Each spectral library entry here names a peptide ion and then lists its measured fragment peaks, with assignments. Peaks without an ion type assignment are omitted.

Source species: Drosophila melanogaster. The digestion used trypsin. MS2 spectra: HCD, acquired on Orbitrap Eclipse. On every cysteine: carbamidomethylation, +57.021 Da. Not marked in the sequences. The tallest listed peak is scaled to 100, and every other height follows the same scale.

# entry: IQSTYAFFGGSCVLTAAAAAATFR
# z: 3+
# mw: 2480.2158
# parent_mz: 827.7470
#mass/charge;Relative [%];Ion
175.119;10;y1+
214.118;7;int(AAA)
216.097;7;int(QS)
242.149;29;b2+
244.129;6;int(TAA)
322.188;10;y2+
329.181;8;b3+
412.218;8;b4-H2O+
423.189;7;int(STYA)
423.234;16;y3+
494.272;30;y4+
565.308;47;y5+
636.345;72;y6+
646.317;11;b6-H2O+
664.325;14;b6+
707.383;80;y7+
778.419;87;y8+
793.385;11;b7-H2O+
811.397;17;b7+
849.456;68;y9+
932.496;6;y10-H2O+
940.454;7;b8-H2O+
950.503;100;y10+
958.464;9;b8+
1045.579;6;y11-H2O+
1063.587;59;y11+
1141.525;7;b11-H2O+
1162.653;11;y12+
1301.567;6;b12-H2O+
1322.687;6;y13+
1418.637;8;b13+
1523.758;8;y16+
END
Confidence in the match: very high